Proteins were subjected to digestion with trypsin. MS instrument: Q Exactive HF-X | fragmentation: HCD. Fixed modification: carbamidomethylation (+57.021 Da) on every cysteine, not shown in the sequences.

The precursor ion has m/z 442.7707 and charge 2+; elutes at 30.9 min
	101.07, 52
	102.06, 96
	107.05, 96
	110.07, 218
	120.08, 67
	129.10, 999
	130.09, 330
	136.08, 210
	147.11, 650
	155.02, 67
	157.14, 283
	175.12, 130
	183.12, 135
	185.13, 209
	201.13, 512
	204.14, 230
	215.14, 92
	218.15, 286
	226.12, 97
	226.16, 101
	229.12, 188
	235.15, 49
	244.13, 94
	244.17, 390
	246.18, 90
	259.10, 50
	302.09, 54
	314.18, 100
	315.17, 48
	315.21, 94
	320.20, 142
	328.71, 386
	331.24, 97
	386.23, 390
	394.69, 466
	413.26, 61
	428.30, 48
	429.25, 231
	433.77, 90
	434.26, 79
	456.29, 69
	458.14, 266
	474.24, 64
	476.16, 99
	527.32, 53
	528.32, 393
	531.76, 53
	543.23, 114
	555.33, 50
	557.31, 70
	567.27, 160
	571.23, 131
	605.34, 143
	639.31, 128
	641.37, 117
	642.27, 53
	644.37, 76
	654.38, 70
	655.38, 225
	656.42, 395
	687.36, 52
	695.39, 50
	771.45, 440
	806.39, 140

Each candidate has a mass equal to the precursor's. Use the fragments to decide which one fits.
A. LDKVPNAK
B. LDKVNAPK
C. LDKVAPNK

LDKVNAPK, option B. Per candidate, the matched b and y ions number 9 for A, 11 for B and 9 for C.

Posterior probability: 99%
Labelled peaks: [(129.10, "y1-H2O"), (130.09, "y1-NH3"), (147.11, "y1"), (201.13, "a2"), (226.16, "y2-H2O"), (229.12, "b2"), (244.17, "y2"), (315.21, "y3"), (320.20, "y6-NH3^2"), (328.71, "y6^2"), (386.23, "y7^2"), (413.26, "internal-KVNA"), (429.25, "y4"), (433.77, "prec-H2O^2"), (456.29, "b4"), (528.32, "y5"), (641.37, "b6"), (656.42, "y6"), (771.45, "y7")]